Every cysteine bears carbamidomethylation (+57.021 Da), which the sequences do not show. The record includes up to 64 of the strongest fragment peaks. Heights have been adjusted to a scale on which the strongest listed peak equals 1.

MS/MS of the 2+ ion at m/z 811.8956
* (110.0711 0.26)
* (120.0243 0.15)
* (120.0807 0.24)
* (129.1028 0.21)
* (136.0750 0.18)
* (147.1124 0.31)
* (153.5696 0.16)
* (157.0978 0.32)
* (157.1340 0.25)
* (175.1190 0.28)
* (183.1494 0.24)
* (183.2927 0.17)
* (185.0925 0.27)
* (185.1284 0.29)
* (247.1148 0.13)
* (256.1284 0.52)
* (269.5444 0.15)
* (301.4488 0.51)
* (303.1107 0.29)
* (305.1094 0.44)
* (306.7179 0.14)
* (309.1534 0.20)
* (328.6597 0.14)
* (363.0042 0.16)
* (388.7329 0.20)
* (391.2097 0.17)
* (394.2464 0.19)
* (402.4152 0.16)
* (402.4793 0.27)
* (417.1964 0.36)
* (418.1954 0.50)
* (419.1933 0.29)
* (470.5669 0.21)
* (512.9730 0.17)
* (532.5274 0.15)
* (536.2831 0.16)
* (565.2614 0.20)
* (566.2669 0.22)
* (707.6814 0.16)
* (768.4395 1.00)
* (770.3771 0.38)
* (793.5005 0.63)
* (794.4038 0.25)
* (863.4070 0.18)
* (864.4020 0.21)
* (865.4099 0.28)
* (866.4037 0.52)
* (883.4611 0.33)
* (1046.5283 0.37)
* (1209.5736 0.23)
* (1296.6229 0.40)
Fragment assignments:
  175.12 y1+
  536.28 y4+
  770.38 y6+
  883.46 y7+
  1046.53 y8+
  1209.57 y9+
  1296.62 y10+
  185.09 b2+
  256.13 b3+
  309.15 b4-H2O+
  157.10 a2+
  120.08 imm. F
  136.08 imm. Y
Call: SPAASYYLSFPYTR
Assignment confidence: 0.99
Chemical formula: C77H107N17O22; Calculated mass: 1621.7777 Da; Intensity explained: 27%; Backbone bonds with an ion: 9 of 13; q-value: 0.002; Residues the ladder does not order: S1-P2, S9-F10, P11-T13

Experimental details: Sample species: Sus scrofa domesticus. The peptides come from proteins digested with trypsin. Acquisition details: instrument Q Exactive HF, fragmentation HCD.